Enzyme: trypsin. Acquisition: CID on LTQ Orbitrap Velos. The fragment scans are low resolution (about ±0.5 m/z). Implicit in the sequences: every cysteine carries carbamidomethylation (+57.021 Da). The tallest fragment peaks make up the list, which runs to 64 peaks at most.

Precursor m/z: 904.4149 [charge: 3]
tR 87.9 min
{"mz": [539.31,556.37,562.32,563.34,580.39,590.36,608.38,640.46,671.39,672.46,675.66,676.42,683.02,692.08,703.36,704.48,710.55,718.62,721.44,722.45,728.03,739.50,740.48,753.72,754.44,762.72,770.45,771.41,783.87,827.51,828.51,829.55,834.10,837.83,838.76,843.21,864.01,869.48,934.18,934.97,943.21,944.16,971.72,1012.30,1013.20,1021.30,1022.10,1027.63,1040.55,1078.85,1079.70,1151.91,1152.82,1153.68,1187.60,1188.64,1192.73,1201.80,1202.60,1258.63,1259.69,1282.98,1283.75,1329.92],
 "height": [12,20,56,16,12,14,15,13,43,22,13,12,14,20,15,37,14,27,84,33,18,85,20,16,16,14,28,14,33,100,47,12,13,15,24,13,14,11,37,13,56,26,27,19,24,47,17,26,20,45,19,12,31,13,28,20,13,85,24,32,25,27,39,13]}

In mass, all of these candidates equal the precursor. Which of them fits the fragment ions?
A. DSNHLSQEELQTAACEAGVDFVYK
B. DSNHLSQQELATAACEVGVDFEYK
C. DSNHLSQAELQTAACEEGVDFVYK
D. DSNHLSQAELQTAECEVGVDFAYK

A.

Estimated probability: 99%
Fragment ions: 539.31 [y4-NH3 or a5]; 556.37 [y4]; 671.39 [y5]; 672.46 [y5 isotope]; 683.02 [b12-H2O 2+]; 692.08 [b12 2+]; 770.45 [y6]; 771.41 [y6 isotope]; 827.51 [y7]; 828.51 [y7 isotope]; 834.10 [b15-H2O 2+]; 843.21 [b15 2+]; 934.18 [b17-H2O 2+]; 943.21 [b17 2+]; 971.72 [b18 2+]; 1021.30 [b19 2+]; 1027.63 [y9]; 1040.55 [b9]; 1078.85 [b20 2+]; 1187.60 [y10]; 1188.64 [y10 isotope]; 1192.73 [b22-H2O 2+]; 1201.80 [b22 2+]; 1258.63 [y11]; 1259.69 [y11 isotope]